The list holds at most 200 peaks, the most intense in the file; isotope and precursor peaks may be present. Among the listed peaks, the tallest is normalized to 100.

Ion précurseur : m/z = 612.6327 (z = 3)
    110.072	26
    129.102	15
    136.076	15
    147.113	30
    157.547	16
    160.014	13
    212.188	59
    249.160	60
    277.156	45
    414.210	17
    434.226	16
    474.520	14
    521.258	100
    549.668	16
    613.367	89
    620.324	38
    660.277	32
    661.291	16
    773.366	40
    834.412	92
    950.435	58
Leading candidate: LYHMDLIGGDTVSTADK, 0.99
Mods: none
Molecular formula: C79H126N20O28S
Calculated monoisotopic mass: 1834.8771 Da
Error: -0.5 ppm
Matched intensity: 61%
Bonds covered: 9 of 16
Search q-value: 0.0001
From protein: Thiamine-monophosphate kinase (thiL, O05514)
Residues: 112-128
Protein's organism: Bacillus subtilis
Observed mass: 1834.876 Da
Order not fixed by the main ion series: L1-Y2, M4-D5, G8-T11, T14-D16
Explained peaks: y1 (147.113) | y4 (434.226) | y5 (521.258) | y6 (620.324) | y10 (950.435) | b2 (277.156) | b3 (414.210) | b5 (660.277) | b6 (773.366) | y1-H2O (129.102) | a2 (249.160) | Imm-H (110.072) | Imm-Y (136.076)

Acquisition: Sample from Bacillus subtilis subsp. subtilis str. 168. Recorded for this sample: strain: 168. Cleaved with trypsin. The mass spectrometer was Q Exactive.